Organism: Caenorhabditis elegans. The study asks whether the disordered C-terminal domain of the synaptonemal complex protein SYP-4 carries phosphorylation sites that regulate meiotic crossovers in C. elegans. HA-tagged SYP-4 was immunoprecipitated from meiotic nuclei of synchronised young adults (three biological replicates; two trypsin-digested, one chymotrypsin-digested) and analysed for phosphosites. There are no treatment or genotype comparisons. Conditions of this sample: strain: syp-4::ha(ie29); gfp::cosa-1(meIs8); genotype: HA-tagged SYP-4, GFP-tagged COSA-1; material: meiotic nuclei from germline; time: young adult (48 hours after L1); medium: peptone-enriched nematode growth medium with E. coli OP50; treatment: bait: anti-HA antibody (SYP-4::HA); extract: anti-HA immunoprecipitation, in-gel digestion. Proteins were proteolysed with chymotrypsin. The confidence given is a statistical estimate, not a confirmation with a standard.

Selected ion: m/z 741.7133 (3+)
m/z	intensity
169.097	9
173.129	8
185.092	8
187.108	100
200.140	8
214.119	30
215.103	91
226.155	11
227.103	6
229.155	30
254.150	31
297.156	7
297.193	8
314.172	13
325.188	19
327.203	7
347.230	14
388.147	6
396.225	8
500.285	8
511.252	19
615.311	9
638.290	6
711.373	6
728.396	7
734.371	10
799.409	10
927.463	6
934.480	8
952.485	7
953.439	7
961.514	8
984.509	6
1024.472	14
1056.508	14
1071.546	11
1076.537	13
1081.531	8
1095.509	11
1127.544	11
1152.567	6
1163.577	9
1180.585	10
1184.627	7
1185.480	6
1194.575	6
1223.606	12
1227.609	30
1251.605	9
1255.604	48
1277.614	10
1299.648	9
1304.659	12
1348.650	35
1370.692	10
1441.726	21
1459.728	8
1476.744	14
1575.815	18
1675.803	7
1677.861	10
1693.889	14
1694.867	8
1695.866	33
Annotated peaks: 187.108 is a2 | 215.103 is b2 | 254.150 is internal PGV | 314.172 is b3 | 325.188 is internal PGVA | 347.230 is y3 | 388.147 is internal DSNA | 396.225 is internal PGVAA | 511.252 is b5-H2O | 734.371 is y7 | 799.409 is y16 2+ | 984.509 is y9 | 1071.546 is y10 | 1184.627 is y11 | 1299.648 is y12 | 1370.692 is y13 | 1441.726 is y14 | 1677.861 is y17-NH3 | 1694.867 is y17
Proposed sequence: DVVNTPGVAADLSHIDSNAKVT [confident, 99%]
Mods: none
Formula: C94H155N27O35
Calculated monoisotopic mass: 2222.1179 Da
Error: +0.1 ppm
Explained intensity: 42%
Cleavages seen: 12 of 21
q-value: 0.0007
Taxon: Caenorhabditis elegans
Neutral mass: 2222.118 Da
Residues the ladder does not order: D1-V2, N4-T5, G7-V8, H14-I15, D16-A19, K20-T22